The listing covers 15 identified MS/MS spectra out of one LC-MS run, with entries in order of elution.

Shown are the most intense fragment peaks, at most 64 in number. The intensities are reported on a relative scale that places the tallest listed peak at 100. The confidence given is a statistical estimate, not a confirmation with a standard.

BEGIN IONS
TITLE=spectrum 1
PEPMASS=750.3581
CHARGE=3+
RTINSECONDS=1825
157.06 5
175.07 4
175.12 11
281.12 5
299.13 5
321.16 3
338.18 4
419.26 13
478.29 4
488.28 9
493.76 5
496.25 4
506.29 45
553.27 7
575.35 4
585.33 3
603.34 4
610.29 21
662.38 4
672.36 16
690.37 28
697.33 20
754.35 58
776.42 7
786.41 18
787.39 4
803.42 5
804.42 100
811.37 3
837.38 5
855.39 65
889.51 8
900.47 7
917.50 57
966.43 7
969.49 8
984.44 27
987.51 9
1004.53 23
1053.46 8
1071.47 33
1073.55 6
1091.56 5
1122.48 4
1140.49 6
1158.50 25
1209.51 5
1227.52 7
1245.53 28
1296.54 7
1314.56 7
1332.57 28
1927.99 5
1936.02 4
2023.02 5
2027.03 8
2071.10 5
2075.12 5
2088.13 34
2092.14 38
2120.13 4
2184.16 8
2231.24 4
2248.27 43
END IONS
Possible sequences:
1. [+304.2071]-NSPSNLSSSSETGSGGGTYR | 99%
What each peak is: int. SS-H2O at 157.06, int. SS at 175.07, y1+ at 175.12, int. PSN-H2O at 281.12, int. PSN at 299.13, y2-NH3+ at 321.16, y2+ at 338.18, b1+ at 419.26, a2+ at 478.29, b2-H2O+ at 488.28, y4+ at 496.25, b2+ at 506.29, y5+ at 553.27, a3+ at 575.35, b3-H2O+ at 585.33, b3+ at 603.34, y6+ at 610.29, a4+ at 662.38, b4-H2O+ at 672.36, b4+ at 690.37, y7+ at 697.33, y8+ at 754.35, a5+ at 776.42, b5-H2O+ at 786.41, b5-NH3+ at 787.39, b5+ at 804.42, y9-H2O+ at 837.38, y9+ at 855.39, a6+ at 889.51, b6-NH3+ at 900.47, b6+ at 917.50, y10-H2O+ at 966.43, y10+ at 984.44, b7-NH3+ at 987.51, b7+ at 1004.53, y11-H2O+ at 1053.46, y11+ at 1071.47, b8-H2O+ at 1073.55, b8+ at 1091.56, y12-H2O+ at 1140.49, y12+ at 1158.50, y13-H2O+ at 1227.52, y13+ at 1245.53, y14-H2O+ at 1314.56, y14+ at 1332.57

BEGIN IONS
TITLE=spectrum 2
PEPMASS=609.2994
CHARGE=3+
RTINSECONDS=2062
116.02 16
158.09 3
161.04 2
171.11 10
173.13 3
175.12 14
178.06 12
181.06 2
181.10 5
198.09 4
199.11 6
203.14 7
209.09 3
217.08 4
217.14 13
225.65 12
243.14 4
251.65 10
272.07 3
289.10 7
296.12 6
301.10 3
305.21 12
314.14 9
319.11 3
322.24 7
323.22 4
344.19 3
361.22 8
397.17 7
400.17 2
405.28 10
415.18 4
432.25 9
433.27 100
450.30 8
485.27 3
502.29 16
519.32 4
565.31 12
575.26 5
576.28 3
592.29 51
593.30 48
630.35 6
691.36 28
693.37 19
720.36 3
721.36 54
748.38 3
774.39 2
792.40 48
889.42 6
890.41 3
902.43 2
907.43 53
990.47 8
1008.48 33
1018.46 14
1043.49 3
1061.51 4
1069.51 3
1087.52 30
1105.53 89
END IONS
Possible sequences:
1. [+304.2071]-QC[+57.0215]QPTDTVC[+57.0215]ASVR | 99%
What each peak is: y1-NH3+ at 158.09, int. PT-CO at 171.11, y1+ at 175.12, int. PT-H2O at 181.10, int. PT at 199.11, int. TD at 217.08, int. C[+57.0215]Q at 289.10, int. PTD-H2O at 296.12, int. C[+57.0215]AS-H2O at 301.10, tag ion at 305.21, int. PTD at 314.14, int. C[+57.0215]AS at 319.11, y3-NH3+ at 344.19, y3+ at 361.22, a1+ at 405.28, int. PTDT at 415.18, y4+ at 432.25, b1+ at 433.27, a2+ at 565.31, y5-NH3+ at 575.26, b2-NH3+ at 576.28, y5+ at 592.29, b2+ at 593.30, y6+ at 691.36, a3+ at 693.37, b3+ at 721.36, y7-H2O+ at 774.39, y7+ at 792.40, y8-H2O+ at 889.42, y8-NH3+ at 890.41, b5-NH3+ at 902.43, y8+ at 907.43, y9-H2O+ at 990.47, y9+ at 1008.48, y10-H2O+ at 1087.52, y10+ at 1105.53

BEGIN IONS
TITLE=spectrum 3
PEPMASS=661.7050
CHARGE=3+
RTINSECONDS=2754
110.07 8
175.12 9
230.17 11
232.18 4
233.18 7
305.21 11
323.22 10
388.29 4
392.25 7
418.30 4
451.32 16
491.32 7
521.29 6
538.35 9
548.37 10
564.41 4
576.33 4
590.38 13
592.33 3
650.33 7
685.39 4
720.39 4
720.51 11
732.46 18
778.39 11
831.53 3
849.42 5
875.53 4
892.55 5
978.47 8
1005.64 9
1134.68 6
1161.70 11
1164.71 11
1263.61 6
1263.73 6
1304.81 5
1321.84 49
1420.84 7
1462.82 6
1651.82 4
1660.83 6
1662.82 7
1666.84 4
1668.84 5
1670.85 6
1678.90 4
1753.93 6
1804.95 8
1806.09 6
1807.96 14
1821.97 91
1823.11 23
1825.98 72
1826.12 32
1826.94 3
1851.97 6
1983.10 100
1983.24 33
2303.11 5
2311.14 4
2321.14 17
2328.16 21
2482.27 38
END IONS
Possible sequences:
1. [+304.2071]-SEAQEEIGDLK[+304.2071]R | 90%
What each peak is: y1+ at 175.12, tag ion at 305.21, b1+ at 392.25, b2+ at 521.29, b3+ at 592.33, b4+ at 720.39, y3+ at 720.51, b5+ at 849.42, y5-NH3+ at 875.53, y5+ at 892.55, b6+ at 978.47, y6+ at 1005.64, y7+ at 1134.68, b9+ at 1263.61, y8+ at 1263.73, y10+ at 1462.82, precursor+ at 1983.10

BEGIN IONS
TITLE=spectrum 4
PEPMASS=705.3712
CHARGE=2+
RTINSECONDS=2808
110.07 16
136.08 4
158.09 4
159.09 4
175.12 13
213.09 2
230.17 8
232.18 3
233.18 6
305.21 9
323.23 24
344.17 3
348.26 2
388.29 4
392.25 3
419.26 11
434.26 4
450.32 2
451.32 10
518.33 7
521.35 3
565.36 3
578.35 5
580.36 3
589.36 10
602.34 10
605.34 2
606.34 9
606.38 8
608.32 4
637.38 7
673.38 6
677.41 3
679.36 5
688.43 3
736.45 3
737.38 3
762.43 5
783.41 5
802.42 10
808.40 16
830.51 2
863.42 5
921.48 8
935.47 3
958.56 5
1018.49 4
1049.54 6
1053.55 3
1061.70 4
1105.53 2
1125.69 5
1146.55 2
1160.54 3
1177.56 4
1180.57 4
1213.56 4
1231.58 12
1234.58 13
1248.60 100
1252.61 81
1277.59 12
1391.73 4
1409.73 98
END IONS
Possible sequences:
1. [+304.2071]-SSEAELQWR | 90%
What each peak is: y1-NH3+ at 158.09, imm. W at 159.09, y1+ at 175.12, tag ion at 305.21, y2-NH3+ at 344.17, b1+ at 392.25, y4+ at 602.34, b3+ at 608.32, b4+ at 679.36, y6+ at 802.42, b5+ at 808.40, b6+ at 921.48, y8+ at 1018.49, b7+ at 1049.54, precursor+ at 1409.73

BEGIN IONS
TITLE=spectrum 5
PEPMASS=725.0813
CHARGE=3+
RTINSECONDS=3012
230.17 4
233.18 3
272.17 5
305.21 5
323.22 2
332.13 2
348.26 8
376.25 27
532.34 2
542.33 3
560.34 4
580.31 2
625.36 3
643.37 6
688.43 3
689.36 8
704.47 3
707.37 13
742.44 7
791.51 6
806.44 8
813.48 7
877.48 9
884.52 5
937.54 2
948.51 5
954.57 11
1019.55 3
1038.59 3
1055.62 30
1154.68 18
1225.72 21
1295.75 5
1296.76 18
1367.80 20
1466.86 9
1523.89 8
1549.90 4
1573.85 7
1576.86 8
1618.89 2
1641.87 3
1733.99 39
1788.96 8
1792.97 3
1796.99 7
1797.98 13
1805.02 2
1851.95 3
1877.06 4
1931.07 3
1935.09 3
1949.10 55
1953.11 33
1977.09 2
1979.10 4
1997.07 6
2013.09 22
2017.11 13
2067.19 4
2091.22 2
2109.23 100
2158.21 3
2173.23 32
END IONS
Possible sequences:
1. [+304.2071]-APSM[+15.9949]VAAAVTYSK[+304.2071]PR | 99%
What each peak is: y2+ at 272.17, tag ion at 305.21, int. PSM[+15.9949] at 332.13, a1+ at 348.26, b1+ at 376.25, a3+ at 532.34, b3-H2O+ at 542.33, b3+ at 560.34, b4-CH4SO+ at 643.37, b4-H2O+ at 689.36, y3+ at 704.47, b4+ at 707.37, b5-CH4SO+ at 742.44, y4+ at 791.51, b5+ at 806.44, b6-CH4SO+ at 813.48, b6+ at 877.48, b7-CH4SO+ at 884.52, y5-NH3+ at 937.54, b7+ at 948.51, y5+ at 954.57, b8+ at 1019.55, y6-NH3+ at 1038.59, y6+ at 1055.62, y7+ at 1154.68, y8+ at 1225.72, y9+ at 1296.76, y10+ at 1367.80, y11+ at 1466.86, y12-CH4SO+ at 1549.90, y14-CH4SO+ at 1733.99, y14+ at 1797.98, precursor+ at 2173.23

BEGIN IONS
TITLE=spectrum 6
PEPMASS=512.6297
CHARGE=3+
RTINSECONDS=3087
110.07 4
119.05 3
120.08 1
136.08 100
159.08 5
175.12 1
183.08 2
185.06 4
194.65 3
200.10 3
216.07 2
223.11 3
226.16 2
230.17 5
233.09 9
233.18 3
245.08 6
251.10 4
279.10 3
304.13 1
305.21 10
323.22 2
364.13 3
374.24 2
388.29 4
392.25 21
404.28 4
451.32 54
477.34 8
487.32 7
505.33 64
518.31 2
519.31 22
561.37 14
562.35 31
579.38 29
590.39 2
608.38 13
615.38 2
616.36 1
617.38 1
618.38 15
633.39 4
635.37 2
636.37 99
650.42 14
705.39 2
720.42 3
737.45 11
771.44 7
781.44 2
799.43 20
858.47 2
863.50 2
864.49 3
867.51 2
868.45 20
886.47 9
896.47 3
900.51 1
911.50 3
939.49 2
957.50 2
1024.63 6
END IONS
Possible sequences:
1. [+304.2071]-SLMYSAQK[+304.2071] | 99%
What each peak is: imm. Y at 136.08, int. SA at 159.08, int. AQ at 200.10, int. YS-CO at 223.11, y1++ at 226.16, int. YS-H2O at 233.09, int. YS at 251.10, tag ion at 305.21, b1+ at 392.25, y1+ at 451.32, a2+ at 477.34, b2-H2O+ at 487.32, b2+ at 505.33, y2-H2O+ at 561.37, y2-NH3+ at 562.35, y2+ at 579.38, a3+ at 608.38, y3-NH3+ at 633.39, b3+ at 636.37, y3+ at 650.42, y4-NH3+ at 720.42, y4+ at 737.45, a4+ at 771.44, b4+ at 799.43, a5+ at 858.47, b5-H2O+ at 868.45, b5+ at 886.47, y5+ at 900.51, b6-H2O+ at 939.49, b6+ at 957.50

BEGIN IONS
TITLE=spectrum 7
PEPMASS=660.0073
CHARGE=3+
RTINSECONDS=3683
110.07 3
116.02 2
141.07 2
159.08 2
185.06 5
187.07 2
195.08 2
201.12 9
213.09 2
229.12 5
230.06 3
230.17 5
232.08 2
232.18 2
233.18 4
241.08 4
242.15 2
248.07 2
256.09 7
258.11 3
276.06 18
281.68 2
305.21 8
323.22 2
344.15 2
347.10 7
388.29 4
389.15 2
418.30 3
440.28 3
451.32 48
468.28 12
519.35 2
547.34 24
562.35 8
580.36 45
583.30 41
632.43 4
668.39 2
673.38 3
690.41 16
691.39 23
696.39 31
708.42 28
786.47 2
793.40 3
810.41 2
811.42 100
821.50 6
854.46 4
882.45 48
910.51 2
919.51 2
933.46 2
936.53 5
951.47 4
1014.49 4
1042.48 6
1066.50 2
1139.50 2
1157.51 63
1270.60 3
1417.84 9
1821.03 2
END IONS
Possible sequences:
1. [+304.2071]-YDLDAC[+57.0215]DIQEK[+304.2071] | 99%
What each peak is: int. DA-CO at 159.08, int. DA at 187.07, int. DL-CO at 201.12, int. DL at 229.12, int. AC[+57.0215] at 232.08, int. IQ at 242.15, int. C[+57.0215]D-CO at 248.07, int. QE at 258.11, int. C[+57.0215]D at 276.06, y2-H2O++ at 281.68, tag ion at 305.21, int. DLD at 344.15, int. DAC[+57.0215] at 347.10, int. C[+57.0215]DI at 389.15, a1+ at 440.28, y1+ at 451.32, b1+ at 468.28, y2-H2O+ at 562.35, y2+ at 580.36, b2+ at 583.30, a3+ at 668.39, y3-H2O+ at 690.41, y3-NH3+ at 691.39, b3+ at 696.39, y3+ at 708.42, b4-H2O+ at 793.40, b4+ at 811.42, y4+ at 821.50, a5+ at 854.46, b5+ at 882.45, y5-NH3+ at 919.51, y5+ at 936.53, a6+ at 1014.49, b6+ at 1042.48, b7-H2O+ at 1139.50, b7+ at 1157.51, b8+ at 1270.60

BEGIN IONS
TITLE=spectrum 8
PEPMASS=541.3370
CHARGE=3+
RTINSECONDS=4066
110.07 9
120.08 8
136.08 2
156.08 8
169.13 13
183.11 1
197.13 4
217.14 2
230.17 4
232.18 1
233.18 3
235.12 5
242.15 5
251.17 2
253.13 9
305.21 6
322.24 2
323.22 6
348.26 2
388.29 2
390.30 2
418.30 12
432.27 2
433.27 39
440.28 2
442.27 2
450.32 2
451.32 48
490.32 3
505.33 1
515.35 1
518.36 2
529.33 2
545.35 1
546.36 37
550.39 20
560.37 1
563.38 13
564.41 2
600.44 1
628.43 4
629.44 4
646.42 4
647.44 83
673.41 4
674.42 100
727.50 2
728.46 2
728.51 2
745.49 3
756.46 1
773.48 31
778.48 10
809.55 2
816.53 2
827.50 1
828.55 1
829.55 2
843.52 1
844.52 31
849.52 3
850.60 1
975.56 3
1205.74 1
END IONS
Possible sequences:
1. [+304.2071]-QLQVAMPVK[+304.2071] | 99%
What each peak is: int. PV-CO at 169.13, int. PV at 197.13, int. LQ at 242.15, tag ion at 305.21, b1+ at 433.27, y1+ at 451.32, a2+ at 518.36, b2-NH3+ at 529.33, b2+ at 546.36, y2+ at 550.39, a3+ at 646.42, y3+ at 647.44, b3+ at 674.42, a4+ at 745.49, b4-NH3+ at 756.46, b4+ at 773.48, y4+ at 778.48, a5+ at 816.53, b5-NH3+ at 827.50, b5+ at 844.52, y5+ at 849.52, b6+ at 975.56

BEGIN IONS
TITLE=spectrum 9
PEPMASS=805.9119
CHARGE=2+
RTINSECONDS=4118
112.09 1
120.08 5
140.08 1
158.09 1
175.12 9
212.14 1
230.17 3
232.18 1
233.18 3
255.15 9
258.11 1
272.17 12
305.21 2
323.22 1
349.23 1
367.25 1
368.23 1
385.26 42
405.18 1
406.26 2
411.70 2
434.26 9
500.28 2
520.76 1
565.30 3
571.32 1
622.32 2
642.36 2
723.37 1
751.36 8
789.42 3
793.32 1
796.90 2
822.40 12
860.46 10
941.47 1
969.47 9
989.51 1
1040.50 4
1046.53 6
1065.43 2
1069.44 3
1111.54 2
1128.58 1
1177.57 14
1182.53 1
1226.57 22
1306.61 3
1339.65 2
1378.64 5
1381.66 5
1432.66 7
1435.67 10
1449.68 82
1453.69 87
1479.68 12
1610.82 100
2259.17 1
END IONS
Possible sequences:
1. [+304.2071]-EMGEAFAADIPR | 99%
What each peak is: imm. R-NH3 at 112.09, imm. F at 120.08, y1-NH3+ at 158.09, y1+ at 175.12, y2-NH3+ at 255.15, int. GEA at 258.11, y2+ at 272.17, tag ion at 305.21, y3-H2O+ at 367.25, y3-NH3+ at 368.23, y3+ at 385.26, int. GEAF at 405.18, a1+ at 406.26, b1+ at 434.26, y4+ at 500.28, b2+ at 565.30, y5+ at 571.32, b3+ at 622.32, y6+ at 642.36, a4+ at 723.37, b4+ at 751.36, y7+ at 789.42, precursor-H2O++ at 796.90, b5+ at 822.40, y8+ at 860.46, a6+ at 941.47, b6+ at 969.47, y9+ at 989.51, b7+ at 1040.50, y10+ at 1046.53, b8+ at 1111.54, y11+ at 1177.57, b9+ at 1226.57, b10+ at 1339.65, precursor+ at 1610.82

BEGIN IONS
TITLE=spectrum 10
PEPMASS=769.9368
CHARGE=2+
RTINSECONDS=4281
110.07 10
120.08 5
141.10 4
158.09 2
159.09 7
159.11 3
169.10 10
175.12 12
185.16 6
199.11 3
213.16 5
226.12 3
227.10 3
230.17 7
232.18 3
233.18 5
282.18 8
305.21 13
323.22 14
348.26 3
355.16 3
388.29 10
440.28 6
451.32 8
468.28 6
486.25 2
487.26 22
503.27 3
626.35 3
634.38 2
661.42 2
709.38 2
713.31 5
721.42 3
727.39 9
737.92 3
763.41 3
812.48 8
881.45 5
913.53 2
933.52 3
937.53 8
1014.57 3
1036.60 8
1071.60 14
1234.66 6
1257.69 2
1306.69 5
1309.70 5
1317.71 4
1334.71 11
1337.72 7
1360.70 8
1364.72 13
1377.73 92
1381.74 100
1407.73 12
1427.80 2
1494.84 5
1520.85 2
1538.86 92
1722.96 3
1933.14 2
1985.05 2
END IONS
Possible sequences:
1. [+304.2071]-YGTTPLVWAAR | 90%
What each peak is: y1-NH3+ at 158.09, imm. W at 159.09, y1+ at 175.12, tag ion at 305.21, a1+ at 440.28, b1+ at 468.28, y4-NH3+ at 486.25, y4+ at 503.27, b3+ at 626.35, b4-H2O+ at 709.38, b4+ at 727.39, y7+ at 812.48, y8+ at 913.53, b6+ at 937.53, y9+ at 1014.57, b7+ at 1036.60, y10+ at 1071.60, precursor+ at 1538.86

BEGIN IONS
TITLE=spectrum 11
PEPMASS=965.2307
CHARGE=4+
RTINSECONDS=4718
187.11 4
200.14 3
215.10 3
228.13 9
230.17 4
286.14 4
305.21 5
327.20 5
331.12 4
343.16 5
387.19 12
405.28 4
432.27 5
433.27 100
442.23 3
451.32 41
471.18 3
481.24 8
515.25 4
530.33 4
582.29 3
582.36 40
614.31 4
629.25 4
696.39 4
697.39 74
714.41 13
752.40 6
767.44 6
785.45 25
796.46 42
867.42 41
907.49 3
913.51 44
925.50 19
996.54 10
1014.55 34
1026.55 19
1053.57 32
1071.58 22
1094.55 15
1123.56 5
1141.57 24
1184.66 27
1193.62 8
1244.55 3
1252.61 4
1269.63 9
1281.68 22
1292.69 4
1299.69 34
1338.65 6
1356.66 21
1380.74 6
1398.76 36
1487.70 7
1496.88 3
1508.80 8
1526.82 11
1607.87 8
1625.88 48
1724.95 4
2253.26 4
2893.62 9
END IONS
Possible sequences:
1. [+304.2071]-QPPSAQTGLDVQVVSAAGDSGTMSQDTEVDMK[+304.2071] | 99%
What each peak is: int. VS at 187.11, int. VQ-CO at 200.14, int. DV at 215.10, int. VQ at 228.13, int. GLD at 286.14, tag ion at 305.21, int. VQV at 327.20, int. SQD at 331.12, int. DVQ at 343.16, int. TGLD at 387.19, a1+ at 405.28, b1+ at 433.27, int. DVQV at 442.23, y1+ at 451.32, int. PPSAQ at 481.24, b2+ at 530.33, int. PPSAQT at 582.29, y2+ at 582.36, y3+ at 697.39, b4+ at 714.41, b5-H2O+ at 767.44, b5+ at 785.45, y4+ at 796.46, y5-H2O+ at 907.49, b6+ at 913.51, y5+ at 925.50, b7-H2O+ at 996.54, b7+ at 1014.55, y6+ at 1026.55, b8-H2O+ at 1053.57, b8+ at 1071.58, y7-H2O+ at 1123.56, y7+ at 1141.57, b9+ at 1184.66, y8-NH3+ at 1252.61, y8+ at 1269.63, b10-H2O+ at 1281.68, b10+ at 1299.69, y9-H2O+ at 1338.65, y9+ at 1356.66, b11-H2O+ at 1380.74, b11+ at 1398.76, y10+ at 1487.70, b12-H2O+ at 1508.80, b12+ at 1526.82, b13-H2O+ at 1607.87, b13+ at 1625.88, b14+ at 1724.95

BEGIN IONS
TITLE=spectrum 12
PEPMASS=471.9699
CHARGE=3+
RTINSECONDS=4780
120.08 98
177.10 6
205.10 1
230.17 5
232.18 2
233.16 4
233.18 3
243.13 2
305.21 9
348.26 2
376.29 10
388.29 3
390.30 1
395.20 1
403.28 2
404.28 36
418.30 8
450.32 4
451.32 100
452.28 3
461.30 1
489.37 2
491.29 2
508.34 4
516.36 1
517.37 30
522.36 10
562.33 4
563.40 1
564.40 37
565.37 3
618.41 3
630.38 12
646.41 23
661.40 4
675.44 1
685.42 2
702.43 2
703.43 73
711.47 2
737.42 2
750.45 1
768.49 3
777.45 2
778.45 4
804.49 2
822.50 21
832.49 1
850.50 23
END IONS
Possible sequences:
1. [+304.2071]-VLEGFIK[+304.2071] | 99%
What each peak is: imm. F at 120.08, int. GF-CO at 177.10, int. GF at 205.10, int. LE at 243.13, tag ion at 305.21, a1+ at 376.29, b1+ at 404.28, y1+ at 451.32, a2+ at 489.37, b2+ at 517.37, y2+ at 564.40, a3+ at 618.41, b3+ at 646.41, a4+ at 675.44, b4-H2O+ at 685.42, b4+ at 703.43, y3+ at 711.47, y4+ at 768.49, a5+ at 822.50, b5-H2O+ at 832.49, b5+ at 850.50

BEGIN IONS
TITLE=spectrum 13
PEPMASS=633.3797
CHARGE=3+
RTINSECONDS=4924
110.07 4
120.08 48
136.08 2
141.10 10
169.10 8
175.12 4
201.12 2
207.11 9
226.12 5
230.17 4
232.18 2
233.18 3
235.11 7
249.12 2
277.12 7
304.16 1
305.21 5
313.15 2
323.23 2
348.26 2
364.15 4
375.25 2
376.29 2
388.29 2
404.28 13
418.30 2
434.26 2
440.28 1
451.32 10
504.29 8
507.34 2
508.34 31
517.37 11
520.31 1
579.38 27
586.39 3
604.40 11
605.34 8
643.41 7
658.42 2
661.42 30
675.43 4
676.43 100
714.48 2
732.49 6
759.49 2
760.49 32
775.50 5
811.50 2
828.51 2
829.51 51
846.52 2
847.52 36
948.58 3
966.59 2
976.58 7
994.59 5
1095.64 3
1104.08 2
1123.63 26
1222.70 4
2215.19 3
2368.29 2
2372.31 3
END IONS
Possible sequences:
1. [+304.2071]-VLSGVSFEVPAGK[+304.2071] | 99%
What each peak is: imm. F at 120.08, int. PA-CO at 141.10, int. PA at 169.10, int. LS at 201.12, int. SF-CO at 207.11, int. PAG at 226.12, int. SF at 235.11, int. FE-CO at 249.12, int. FE at 277.12, tag ion at 305.21, int. SFE at 364.15, a1+ at 376.29, b1+ at 404.28, y1+ at 451.32, y2+ at 508.34, b2+ at 517.37, y3+ at 579.38, b3-H2O+ at 586.39, b3+ at 604.40, b4-H2O+ at 643.41, y4-H2O+ at 658.42, b4+ at 661.42, y4+ at 676.43, a5+ at 732.49, b5+ at 760.49, y5+ at 775.50, b6-H2O+ at 829.51, b6+ at 847.52, a7+ at 966.59, b7-H2O+ at 976.58, b7+ at 994.59, a8+ at 1095.64, b8+ at 1123.63, b9+ at 1222.70

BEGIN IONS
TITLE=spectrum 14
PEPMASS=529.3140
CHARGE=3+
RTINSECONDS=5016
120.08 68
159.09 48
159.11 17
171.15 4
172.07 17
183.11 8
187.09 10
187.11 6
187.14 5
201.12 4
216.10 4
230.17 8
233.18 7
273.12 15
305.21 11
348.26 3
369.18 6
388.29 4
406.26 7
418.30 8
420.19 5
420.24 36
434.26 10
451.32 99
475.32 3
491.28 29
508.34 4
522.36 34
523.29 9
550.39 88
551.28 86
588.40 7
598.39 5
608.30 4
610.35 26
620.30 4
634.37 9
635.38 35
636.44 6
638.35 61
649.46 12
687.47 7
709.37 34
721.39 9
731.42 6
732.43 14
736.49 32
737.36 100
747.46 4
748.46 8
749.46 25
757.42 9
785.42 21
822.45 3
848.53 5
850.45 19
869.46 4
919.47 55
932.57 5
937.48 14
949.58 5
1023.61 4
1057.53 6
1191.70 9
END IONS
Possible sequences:
1. [+304.2071]-DMWLSVVK[+304.2071] | 99%
What each peak is: imm. W at 159.09, int. SV-CO at 159.11, int. LS-H2O at 183.11, int. SV at 187.11, int. LS at 201.12, tag ion at 305.21, b1+ at 420.24, y1+ at 451.32, a2+ at 523.29, y2+ at 550.39, b2+ at 551.28, y3+ at 649.46, a3+ at 709.37, y4+ at 736.49, b3+ at 737.36, a4+ at 822.45, b4+ at 850.45, b5-H2O+ at 919.47, b5+ at 937.48

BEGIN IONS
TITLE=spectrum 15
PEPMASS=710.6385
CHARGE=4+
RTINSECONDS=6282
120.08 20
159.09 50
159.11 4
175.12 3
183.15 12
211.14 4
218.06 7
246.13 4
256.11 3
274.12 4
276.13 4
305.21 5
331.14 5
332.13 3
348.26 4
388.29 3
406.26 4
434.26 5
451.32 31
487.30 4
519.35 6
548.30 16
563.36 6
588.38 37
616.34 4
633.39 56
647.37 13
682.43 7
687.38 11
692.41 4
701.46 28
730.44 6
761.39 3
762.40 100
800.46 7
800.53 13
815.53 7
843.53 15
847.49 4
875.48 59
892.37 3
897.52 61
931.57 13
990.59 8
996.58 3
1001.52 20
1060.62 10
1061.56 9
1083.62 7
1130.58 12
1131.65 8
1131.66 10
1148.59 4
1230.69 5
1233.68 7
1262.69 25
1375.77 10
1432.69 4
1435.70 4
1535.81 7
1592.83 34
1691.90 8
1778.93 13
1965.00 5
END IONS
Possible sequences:
1. [+304.2071]-TLNPIFNETFQFSVPLAELAQR | 99%
What each peak is: imm. F at 120.08, y1+ at 175.12, tag ion at 305.21, b1+ at 406.26, y4+ at 487.30, b2+ at 519.35, y5+ at 616.34, b3+ at 633.39, y6+ at 687.38, b4+ at 730.44, y7+ at 800.46, a5+ at 815.53, b5+ at 843.53, y8+ at 897.52, b6+ at 990.59, y9+ at 996.58, y10+ at 1083.62, y11+ at 1230.69, b8+ at 1233.68, b11-NH3+ at 1592.83
Apparently also in the isolation window: [+304.2071]-ENVDIWSVGC[+57.0215]IMAEMVLHK[+304.2071] [z=4] - y1+ at 451.32, b2+ at 548.30, y2+ at 588.38, b3+ at 647.37, y3+ at 701.46, b4+ at 762.40, y4+ at 800.53, b5+ at 875.48, y5+ at 931.57, y6+ at 1060.62, b6+ at 1061.56, y7+ at 1131.65, b7+ at 1148.59, y8+ at 1262.69, y9+ at 1375.77, y10+ at 1535.81, y12+ at 1691.90, y13+ at 1778.93, y14+ at 1965.00

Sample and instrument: Source species: Rattus norvegicus. Conditions of this sample: material: hippocampus; time: aged (70 weeks old at start); tmt mix: ethanol gavage and water gavage rats; fraction: 15. The protease used was trypsin. Source instrument: Q Exactive HF.